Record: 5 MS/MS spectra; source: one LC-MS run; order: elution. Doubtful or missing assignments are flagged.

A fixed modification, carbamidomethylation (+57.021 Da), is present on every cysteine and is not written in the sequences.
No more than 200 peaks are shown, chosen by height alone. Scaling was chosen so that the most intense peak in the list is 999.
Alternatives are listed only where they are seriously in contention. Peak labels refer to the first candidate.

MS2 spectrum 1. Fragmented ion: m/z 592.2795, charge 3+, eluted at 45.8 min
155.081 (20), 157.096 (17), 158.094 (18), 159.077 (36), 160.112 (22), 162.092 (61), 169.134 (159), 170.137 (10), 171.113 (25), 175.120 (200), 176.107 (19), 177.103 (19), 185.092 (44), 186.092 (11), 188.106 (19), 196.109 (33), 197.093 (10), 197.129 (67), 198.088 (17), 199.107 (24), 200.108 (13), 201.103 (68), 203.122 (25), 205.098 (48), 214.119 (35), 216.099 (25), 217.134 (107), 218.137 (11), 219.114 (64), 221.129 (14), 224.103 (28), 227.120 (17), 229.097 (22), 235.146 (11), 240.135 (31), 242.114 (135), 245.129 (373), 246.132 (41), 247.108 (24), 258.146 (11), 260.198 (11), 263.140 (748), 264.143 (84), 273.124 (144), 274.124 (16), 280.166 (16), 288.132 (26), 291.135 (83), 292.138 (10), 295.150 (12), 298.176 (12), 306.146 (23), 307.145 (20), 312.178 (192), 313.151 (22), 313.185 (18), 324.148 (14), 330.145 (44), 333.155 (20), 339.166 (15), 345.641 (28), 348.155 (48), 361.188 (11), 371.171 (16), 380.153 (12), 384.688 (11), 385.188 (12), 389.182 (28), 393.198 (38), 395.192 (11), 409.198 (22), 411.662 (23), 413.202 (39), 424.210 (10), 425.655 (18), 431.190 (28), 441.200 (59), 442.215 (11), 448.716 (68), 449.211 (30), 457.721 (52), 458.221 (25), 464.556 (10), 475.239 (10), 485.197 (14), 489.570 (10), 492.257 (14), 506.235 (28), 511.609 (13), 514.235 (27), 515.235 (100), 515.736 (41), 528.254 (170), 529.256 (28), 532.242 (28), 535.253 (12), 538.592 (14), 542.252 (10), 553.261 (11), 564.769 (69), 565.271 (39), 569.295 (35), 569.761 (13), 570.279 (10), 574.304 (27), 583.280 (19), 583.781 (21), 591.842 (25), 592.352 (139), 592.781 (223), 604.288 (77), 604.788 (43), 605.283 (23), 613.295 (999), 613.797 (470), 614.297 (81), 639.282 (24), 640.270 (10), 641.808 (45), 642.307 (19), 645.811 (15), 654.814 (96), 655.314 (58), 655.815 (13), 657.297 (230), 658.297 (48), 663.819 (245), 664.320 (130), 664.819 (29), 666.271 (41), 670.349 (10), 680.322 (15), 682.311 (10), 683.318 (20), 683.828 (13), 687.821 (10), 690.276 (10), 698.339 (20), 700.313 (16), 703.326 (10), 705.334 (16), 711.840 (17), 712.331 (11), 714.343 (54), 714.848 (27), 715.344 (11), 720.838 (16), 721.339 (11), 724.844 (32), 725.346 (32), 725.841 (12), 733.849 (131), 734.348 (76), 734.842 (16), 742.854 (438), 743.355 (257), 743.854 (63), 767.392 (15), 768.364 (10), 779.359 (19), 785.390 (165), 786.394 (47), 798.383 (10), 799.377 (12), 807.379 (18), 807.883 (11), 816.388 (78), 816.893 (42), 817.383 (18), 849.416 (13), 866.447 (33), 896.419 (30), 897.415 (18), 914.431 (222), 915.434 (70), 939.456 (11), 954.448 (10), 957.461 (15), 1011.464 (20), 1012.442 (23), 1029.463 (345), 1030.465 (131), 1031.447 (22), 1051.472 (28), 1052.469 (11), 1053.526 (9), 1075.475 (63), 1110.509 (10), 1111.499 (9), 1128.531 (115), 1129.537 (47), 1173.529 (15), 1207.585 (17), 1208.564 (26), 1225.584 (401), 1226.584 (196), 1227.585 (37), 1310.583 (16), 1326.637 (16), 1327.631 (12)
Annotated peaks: 175.120 [y1 +R]; 312.178 [y2 +H]; 528.254 [y4 +SE]; 657.297 [y5 +E]; 785.390 [y6 +K]; 393.198 [y6(2+)]; 914.431 [y7 +E]; 457.721 [y7(2+)]; 1029.463 [y8 +D]; 515.235 [y8(2+)]; 1128.531 [y9 +V]; 564.769 [y9(2+)]; 1225.584 [y10 +P]; 613.295 [y10(2+)]; 1326.637 [y11 +T]; 663.819 [y11(2+)]; 714.343 [y12(2+) +T]; 742.854 [y13(2+) +G]; 816.388 [y14(2+) +F]; 291.135 [b2 +(ac)-TF]; 348.155 [b3 +G]; 158.094 [y1-NH3]; 295.150 [y2-NH3]; 639.282 [y5-H2O]; 640.270 [y5-NH3]; 768.364 [y6-NH3]; 384.688 [y6-NH3(2+)]; 896.419 [y7-H2O]; 448.716 [y7-H2O(2+)]; 1012.442 [y8-NH3]; 1208.564 [y10-NH3]; 604.288 [y10-H2O(2+)]; 654.814 [y11-H2O(2+)]; 705.334 [y12-H2O(2+)]; 733.849 [y13-H2O(2+)]; 807.379 [y14-H2O(2+)]; 273.124 [b2-H2O]; 330.145 [b3-H2O]; 431.190 [b4-H2O]; 532.242 [b5-H2O]; 263.140 [a2]; 159.077 [internal GT]; 169.134 [internal PV-CO]; 171.113 [internal TP-CO]; 177.103 [internal FG-CO]; 197.129 [internal PV]; 199.107 [internal TP]; 205.098 [internal FG]; 240.135 [internal EK-H2O]; 258.146 [internal EK]; 280.166 [internal TPV-H2O]; 288.132 [internal FGT-H2O]; 298.176 [internal TPV]; 306.146 [internal FGT]; 413.202 [internal TPVD]; 441.200 [internal PVDE]; 569.295 [internal PVDEK]; 698.339 [internal PVDEKE]; 170.137 [internal PV-CO 13C]; 264.143 [a2 13C]; 292.138 [b2 13C]; 313.185 [y2 13C]; 458.221 [y7(2+) 13C]; 515.736 [y8(2+) 13C]; 529.256 [y4 13C]; 565.271 [y9(2+) 13C]; 604.788 [y10-H2O(2+) 13C]; 613.797 [y10(2+) 13C]; 614.297 [y10(2+) 13C2]; 655.314 [y11-H2O(2+) 13C]; 655.815 [y11-H2O(2+) 13C2]; 658.297 [y5 13C]; 664.320 [y11(2+) 13C]; 664.819 [y11(2+) 13C2]; 714.848 [y12(2+) 13C]; 715.344 [y12(2+) 13C2]; 734.348 [y13-H2O(2+) 13C]; 743.355 [y13(2+) 13C]; 743.854 [y13(2+) 13C2]; 786.394 [y6 13C]; 807.883 [y14-H2O(2+) 13C]; 816.893 [y14(2+) 13C]; 915.434 [y7 13C]; 1030.465 [y8 13C]; 1129.537 [y9 13C]; 1226.584 [y10 13C]; 1227.585 [y10 13C2]; 1327.631 [y11 13C]
Sequences that fit:
1. (ac)-TFGTTPVDEKESEHR - good, 85%
Chemical formula: C75H115N21O29

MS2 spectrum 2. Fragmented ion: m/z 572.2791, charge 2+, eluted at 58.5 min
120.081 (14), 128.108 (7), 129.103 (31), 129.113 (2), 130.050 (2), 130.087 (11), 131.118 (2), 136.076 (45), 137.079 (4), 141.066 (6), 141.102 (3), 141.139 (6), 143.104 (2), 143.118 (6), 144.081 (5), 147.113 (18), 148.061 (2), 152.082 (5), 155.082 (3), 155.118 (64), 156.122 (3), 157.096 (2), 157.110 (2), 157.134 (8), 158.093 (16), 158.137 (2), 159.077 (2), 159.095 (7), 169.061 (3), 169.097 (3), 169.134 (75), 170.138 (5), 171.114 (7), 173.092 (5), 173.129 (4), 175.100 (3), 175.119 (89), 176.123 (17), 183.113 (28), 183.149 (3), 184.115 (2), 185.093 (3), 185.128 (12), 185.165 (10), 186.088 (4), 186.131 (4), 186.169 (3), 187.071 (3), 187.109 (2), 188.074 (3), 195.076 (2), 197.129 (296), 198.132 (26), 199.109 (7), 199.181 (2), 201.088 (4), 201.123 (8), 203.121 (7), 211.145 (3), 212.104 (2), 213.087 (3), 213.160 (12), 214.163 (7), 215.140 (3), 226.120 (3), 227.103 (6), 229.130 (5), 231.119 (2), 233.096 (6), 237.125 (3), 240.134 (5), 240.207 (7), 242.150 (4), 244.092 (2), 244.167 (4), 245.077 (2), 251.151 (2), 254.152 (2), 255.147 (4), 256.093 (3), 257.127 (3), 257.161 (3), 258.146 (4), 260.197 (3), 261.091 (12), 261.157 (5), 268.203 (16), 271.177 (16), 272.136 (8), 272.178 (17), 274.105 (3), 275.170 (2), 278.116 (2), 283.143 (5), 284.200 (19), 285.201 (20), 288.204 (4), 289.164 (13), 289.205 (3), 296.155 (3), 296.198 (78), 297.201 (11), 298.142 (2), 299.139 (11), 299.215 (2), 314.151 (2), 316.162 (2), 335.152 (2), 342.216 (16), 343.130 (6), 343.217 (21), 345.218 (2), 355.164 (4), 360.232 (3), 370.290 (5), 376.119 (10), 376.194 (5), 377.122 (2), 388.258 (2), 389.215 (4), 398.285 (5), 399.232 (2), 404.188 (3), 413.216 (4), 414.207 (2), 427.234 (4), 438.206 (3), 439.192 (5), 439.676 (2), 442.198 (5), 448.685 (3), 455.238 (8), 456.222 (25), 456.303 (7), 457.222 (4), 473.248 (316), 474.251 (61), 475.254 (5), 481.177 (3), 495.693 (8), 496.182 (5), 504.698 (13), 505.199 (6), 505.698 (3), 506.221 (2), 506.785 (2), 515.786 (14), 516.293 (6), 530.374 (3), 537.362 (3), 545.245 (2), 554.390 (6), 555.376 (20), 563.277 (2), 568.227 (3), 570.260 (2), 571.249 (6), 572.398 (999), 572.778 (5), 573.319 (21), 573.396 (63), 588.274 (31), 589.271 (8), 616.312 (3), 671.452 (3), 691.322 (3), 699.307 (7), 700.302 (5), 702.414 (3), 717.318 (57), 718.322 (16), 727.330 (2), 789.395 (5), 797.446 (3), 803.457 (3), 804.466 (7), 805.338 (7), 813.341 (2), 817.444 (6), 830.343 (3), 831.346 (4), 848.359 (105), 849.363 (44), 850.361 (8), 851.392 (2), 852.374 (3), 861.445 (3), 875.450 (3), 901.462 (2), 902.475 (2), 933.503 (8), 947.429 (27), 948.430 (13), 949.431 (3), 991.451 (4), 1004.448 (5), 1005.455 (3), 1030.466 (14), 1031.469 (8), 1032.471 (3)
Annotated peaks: 175.119 [y1 +R]; 289.164 [y2 +N]; 376.194 [y3 +S]; 473.248 [y4 +P]; 588.274 [y5 +D]; 717.318 [y6 +E]; 848.359 [y7 +M]; 947.429 [y8 +V]; 1004.448 [y9 +G]; 197.129 [b2 +(+26)-LG]; 296.198 [b3 +V]; 427.234 [b4 +M]; 157.110 [y1-H2O]; 158.093 [y1-NH3]; 272.136 [y2-NH3]; 455.238 [y4-H2O]; 456.222 [y4-NH3]; 570.260 [y5-H2O]; 699.307 [y6-H2O]; 830.343 [y7-H2O]; 169.134 [a2]; 268.203 [a3]; 563.277 [prec-H2O(2+)]; 185.093 [internal PS]; 203.121 [internal VM-CO]; 213.087 [internal DP]; 231.119 [internal VM]; 233.096 [internal ME-CO]; 245.077 [internal ED]; 261.091 [internal ME]; 376.119 [internal MED]; 129.113 [Imm-R]; 170.138 [a2 13C]; 176.123 [y1 13C]; 198.132 [b2 13C]; 297.201 [b3 13C]; 377.122 [internal MED 13C]; 457.222 [y4-NH3 13C]; 474.251 [y4 13C]; 475.254 [y4 13C2]; 718.322 [y6 13C]; 849.363 [y7 13C]; 850.361 [y7 13C2]; 948.430 [y8 13C]; 949.431 [y8 13C2]; 1005.455 [y9 13C]
Sequences that fit:
1. (+26)-LGVMEDPSNR - good, 85%
Species: Bombyx mori

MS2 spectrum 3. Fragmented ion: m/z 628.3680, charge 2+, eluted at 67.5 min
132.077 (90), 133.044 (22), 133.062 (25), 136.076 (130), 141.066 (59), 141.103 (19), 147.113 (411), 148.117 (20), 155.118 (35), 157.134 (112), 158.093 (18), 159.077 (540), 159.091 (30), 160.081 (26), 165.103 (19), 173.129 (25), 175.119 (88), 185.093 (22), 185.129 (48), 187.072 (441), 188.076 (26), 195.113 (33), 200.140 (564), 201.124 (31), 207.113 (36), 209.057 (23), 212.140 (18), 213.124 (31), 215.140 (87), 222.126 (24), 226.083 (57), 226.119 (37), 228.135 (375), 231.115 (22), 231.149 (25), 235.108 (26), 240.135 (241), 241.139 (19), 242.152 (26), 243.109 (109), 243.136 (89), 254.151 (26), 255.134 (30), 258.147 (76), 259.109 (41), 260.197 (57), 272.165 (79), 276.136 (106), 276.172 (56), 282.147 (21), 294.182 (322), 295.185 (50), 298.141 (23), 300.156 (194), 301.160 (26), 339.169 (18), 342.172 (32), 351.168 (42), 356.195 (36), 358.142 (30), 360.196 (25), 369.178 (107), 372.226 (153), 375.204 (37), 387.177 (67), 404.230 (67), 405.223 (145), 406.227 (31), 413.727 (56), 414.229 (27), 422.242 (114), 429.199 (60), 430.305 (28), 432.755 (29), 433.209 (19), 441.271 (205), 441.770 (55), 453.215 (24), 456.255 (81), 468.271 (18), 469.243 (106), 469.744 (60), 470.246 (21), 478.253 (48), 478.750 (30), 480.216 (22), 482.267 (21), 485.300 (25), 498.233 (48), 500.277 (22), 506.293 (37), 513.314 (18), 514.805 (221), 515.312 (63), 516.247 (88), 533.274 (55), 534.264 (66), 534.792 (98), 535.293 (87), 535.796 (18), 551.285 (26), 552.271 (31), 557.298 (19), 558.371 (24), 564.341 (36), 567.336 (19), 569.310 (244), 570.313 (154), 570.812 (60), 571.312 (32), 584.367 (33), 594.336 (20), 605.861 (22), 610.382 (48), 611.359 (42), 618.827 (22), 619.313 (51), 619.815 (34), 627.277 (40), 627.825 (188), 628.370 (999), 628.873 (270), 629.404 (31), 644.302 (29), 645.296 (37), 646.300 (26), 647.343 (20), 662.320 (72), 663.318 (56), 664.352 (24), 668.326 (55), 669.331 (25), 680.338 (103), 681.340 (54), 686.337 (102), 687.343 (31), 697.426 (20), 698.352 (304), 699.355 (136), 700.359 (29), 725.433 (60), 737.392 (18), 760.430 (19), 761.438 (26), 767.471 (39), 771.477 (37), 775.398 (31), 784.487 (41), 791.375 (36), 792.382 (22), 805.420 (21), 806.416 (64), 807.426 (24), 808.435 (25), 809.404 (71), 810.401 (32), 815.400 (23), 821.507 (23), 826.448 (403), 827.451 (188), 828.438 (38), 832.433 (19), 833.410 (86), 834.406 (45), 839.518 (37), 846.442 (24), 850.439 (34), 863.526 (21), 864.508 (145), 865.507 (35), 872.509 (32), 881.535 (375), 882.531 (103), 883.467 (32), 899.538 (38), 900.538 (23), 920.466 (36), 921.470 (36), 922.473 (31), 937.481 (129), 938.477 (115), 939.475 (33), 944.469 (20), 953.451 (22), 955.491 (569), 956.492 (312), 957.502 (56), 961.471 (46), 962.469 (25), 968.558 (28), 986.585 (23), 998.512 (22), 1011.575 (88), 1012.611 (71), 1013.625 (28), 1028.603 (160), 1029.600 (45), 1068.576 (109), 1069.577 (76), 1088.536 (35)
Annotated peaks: 147.113 [y1 +K]; 260.197 [y2 +I]; 430.305 [y4 +GI]; 558.371 [y5 +Q]; 771.477 [y7 +NV]; 899.538 [y8 +Q]; 1012.611 [y9 +L]; 243.109 [b2 +NQ]; 356.195 [b3 +L]; 226.083 [b2-NH3]; 339.169 [b3-NH3]; 680.338 [b6-NH3]; 148.117 [y1 13C]; 681.340 [b6-NH3 13C]; 900.538 [y8 13C]
Sequences that fit:
1. NQLQNVQGIIK as its M+1 isotope - speculative, 35%

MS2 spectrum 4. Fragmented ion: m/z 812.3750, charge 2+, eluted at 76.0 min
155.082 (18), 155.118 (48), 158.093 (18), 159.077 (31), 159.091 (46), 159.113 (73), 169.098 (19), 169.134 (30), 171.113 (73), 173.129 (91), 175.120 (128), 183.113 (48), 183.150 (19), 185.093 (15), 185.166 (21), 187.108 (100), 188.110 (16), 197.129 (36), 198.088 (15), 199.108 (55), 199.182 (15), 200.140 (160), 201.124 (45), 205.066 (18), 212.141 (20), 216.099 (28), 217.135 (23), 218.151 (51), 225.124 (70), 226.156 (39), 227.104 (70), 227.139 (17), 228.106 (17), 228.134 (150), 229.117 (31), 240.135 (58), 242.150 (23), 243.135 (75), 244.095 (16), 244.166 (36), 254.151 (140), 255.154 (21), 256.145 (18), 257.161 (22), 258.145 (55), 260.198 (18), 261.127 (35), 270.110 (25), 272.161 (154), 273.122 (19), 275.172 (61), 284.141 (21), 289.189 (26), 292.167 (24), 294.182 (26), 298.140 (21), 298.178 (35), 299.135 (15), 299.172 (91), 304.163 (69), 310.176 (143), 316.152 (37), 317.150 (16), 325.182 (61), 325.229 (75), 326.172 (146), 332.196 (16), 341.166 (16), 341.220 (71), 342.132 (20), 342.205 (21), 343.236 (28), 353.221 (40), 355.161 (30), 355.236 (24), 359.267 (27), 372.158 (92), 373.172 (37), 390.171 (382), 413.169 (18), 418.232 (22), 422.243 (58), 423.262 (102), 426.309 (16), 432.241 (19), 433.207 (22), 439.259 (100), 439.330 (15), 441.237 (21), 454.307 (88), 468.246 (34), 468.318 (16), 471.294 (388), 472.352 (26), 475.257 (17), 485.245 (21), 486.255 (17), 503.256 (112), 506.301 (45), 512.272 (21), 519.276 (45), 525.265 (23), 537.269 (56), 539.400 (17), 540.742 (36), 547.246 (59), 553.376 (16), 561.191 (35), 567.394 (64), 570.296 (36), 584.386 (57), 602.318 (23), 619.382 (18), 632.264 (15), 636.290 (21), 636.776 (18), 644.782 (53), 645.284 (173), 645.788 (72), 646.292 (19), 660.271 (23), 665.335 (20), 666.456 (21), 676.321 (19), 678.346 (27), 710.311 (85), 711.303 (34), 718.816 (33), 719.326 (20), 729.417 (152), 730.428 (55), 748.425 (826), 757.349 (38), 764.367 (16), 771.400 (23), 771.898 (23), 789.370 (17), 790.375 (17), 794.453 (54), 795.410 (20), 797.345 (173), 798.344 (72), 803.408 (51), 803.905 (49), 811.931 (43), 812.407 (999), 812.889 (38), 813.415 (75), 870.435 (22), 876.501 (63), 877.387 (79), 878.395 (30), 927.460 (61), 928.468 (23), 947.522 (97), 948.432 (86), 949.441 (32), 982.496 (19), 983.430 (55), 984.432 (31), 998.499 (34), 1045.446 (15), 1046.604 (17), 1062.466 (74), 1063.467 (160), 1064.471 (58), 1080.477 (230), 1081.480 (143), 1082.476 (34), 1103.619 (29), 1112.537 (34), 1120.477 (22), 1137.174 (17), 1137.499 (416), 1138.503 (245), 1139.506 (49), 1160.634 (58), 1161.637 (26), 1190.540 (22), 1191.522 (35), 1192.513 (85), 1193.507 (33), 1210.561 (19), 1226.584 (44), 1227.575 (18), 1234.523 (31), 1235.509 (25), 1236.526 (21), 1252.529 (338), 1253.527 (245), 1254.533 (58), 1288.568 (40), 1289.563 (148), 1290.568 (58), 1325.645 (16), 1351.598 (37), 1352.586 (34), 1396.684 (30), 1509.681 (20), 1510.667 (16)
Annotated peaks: 175.120 [y1 +R]; 304.163 [y2 +E]; 433.207 [y3 +E]; 547.246 [y4 +N]; 710.311 [y5 +Y]; 797.345 [y6 +S]; 983.430 [y7 +W]; 1080.477 [y8 +P]; 540.742 [y8(2+)]; 1137.499 [y9 +G]; 1252.529 [y10 +D]; 1351.598 [y11 +V]; 171.113 [b2 +LG]; 272.161 [b3 +T]; 486.255 [b5 +VD]; 1190.540 [b11]; 158.093 [y1-NH3]; 1062.466 [y8-H2O]; 1120.477 [y9-NH3]; 1234.523 [y10-H2O]; 1235.509 [y10-NH3]; 254.151 [b3-H2O]; 353.221 [b4-H2O]; 468.246 [b5-H2O]; 525.265 [b6-H2O]; 244.166 [a3]; 240.135 [internal GTV-H2O]; 258.145 [internal GTV]; 270.110 [internal DGP]; 298.140 [internal TVD-H2O]; 316.152 [internal TVD]; 373.172 [internal GTVD]; 159.091 [Imm-W]; 255.154 [b3-H2O 13C]; 798.344 [y6 13C]; 984.432 [y7 13C]; 1063.467 [y8-H2O 13C]; 1064.471 [y8-H2O 13C2]; 1081.480 [y8 13C]; 1082.476 [y8 13C2]; 1138.503 [y9 13C]; 1139.506 [y9 13C2]; 1253.527 [y10 13C]; 1254.533 [y10 13C2]
Sequences that fit:
1. LGTVDGPWSYNEER as its M+1 isotope - firm, 99%
Chemical formula: C71H103N19O25

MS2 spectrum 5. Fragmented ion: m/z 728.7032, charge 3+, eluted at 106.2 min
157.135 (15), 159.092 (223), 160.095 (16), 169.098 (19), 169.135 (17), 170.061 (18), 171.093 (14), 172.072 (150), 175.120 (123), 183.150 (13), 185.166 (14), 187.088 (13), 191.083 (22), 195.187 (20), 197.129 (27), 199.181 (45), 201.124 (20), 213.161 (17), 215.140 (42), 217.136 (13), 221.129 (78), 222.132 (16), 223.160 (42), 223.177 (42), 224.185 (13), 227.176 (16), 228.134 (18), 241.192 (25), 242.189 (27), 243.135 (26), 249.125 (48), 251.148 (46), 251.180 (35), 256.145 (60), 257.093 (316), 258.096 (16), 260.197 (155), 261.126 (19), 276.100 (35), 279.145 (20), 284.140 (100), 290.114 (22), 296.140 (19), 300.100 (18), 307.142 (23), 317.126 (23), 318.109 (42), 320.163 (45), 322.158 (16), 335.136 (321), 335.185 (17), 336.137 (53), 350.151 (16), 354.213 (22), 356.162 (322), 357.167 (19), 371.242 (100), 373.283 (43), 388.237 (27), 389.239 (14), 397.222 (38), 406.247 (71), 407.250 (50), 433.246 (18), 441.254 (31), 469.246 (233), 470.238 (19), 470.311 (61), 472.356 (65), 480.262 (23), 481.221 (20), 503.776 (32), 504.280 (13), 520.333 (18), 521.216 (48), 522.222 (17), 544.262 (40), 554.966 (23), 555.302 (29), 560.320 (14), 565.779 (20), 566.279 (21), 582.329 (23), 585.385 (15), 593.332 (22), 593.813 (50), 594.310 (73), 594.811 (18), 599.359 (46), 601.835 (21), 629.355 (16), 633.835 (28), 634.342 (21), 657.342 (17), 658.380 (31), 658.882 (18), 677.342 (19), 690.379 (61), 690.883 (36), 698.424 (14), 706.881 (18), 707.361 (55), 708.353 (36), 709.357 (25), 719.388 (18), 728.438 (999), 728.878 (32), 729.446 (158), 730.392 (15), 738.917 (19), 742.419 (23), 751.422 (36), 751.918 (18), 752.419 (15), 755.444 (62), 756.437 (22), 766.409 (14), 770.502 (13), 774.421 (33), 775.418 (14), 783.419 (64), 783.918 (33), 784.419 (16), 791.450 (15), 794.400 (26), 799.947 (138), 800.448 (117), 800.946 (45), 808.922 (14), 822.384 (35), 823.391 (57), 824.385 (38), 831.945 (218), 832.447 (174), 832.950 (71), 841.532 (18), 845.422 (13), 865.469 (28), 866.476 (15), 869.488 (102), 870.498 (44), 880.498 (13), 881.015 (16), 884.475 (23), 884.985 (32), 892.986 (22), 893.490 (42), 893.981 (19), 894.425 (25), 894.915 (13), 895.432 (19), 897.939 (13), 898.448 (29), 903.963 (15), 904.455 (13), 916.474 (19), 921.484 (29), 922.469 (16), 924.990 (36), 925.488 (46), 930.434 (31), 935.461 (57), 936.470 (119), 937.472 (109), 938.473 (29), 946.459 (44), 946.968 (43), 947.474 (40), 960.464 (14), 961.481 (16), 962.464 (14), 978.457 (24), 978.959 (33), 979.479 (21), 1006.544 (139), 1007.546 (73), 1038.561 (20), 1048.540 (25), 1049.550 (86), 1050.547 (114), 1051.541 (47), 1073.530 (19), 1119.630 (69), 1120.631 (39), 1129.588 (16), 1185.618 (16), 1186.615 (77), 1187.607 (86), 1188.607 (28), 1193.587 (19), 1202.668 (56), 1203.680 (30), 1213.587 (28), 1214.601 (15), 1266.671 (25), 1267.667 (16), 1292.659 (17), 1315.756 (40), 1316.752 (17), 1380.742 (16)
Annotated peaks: 175.120 [y1 +R]; 371.242 [y3 +PV]; 470.311 [y4 +V]; 599.359 [y5 +E]; 698.424 [y6 +V]; 755.444 [y7 +G]; 869.488 [y8 +N]; 1006.544 [y9 +H]; 503.776 [y9(2+)]; 1119.630 [y10 +L]; 560.320 [y10(2+)]; 1266.671 [y11 +M(ox)]; 633.835 [y11(2+)]; 690.379 [y12(2+) +L]; 783.419 [y13(2+) +W]; 831.945 [y14(2+) +P]; 924.990 [y15(2+) +W]; 172.072 [b2 +NG]; 335.136 [b3 +Y]; 521.216 [b4 +W]; 354.213 [y3-NH3]; 582.329 [y5-NH3]; 1202.668 [y11-CH4SO]; 601.835 [y11-CH4SO(2+)]; 1315.756 [y12-CH4SO]; 658.380 [y12-CH4SO(2+)]; 751.422 [y13-CH4SO(2+)]; 774.421 [y13-H2O(2+)]; 799.947 [y14-CH4SO(2+)]; 892.986 [y15-CH4SO(2+)]; 916.474 [y15-NH3(2+)]; 317.126 [b3-H2O]; 318.109 [b3-NH3]; 946.459 [b16-H2O(2+)]; 307.142 [a3]; 397.222 [internal PWL]; 544.262 [internal PWLM(ox)]; 657.342 [internal PWLM(ox)L]; 794.400 [internal PWLM(ox)LH]; 159.092 [Imm-W]; 160.095 [Imm-W 13C]; 336.137 [b3 13C]; 504.280 [y9(2+) 13C]; 522.222 [b4 13C]; 634.342 [y11(2+) 13C]; 658.882 [y12-CH4SO(2+) 13C]; 690.883 [y12(2+) 13C]; 751.918 [y13-CH4SO(2+) 13C]; 752.419 [y13-CH4SO(2+) 13C2]; 783.918 [y13(2+) 13C]; 784.419 [y13(2+) 13C2]; 800.448 [y14-CH4SO(2+) 13C]; 800.946 [y14-CH4SO(2+) 13C2]; 832.447 [y14(2+) 13C]; 832.950 [y14(2+) 13C2]; 870.498 [y8 13C]; 893.490 [y15-CH4SO(2+) 13C]; 925.488 [y15(2+) 13C]; 946.968 [b16-H2O(2+) 13C]; 947.474 [b16-H2O(2+) 13C2]; 1007.546 [y9 13C]; 1120.631 [y10 13C]; 1203.680 [y11-CH4SO 13C]; 1267.667 [y11 13C]; 1316.752 [y12-CH4SO 13C]
Sequences that fit:
1. NGYWPWLM(ox)LHNGVEVPVR as its M+1 isotope - firm, 99%
Chemical formula: C102H147N27O25S | Species: Bombyx mori

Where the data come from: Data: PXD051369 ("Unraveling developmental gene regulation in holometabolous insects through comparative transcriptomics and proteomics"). Taxonomy: Bombyx mori. Sample details: material: whole animal; time: pupa, day 3 post-pupation; stage: pupa. Digestion of the proteins employed trypsin. MS/MS on Orbitrap Exploris 480, fragmentation by HCD.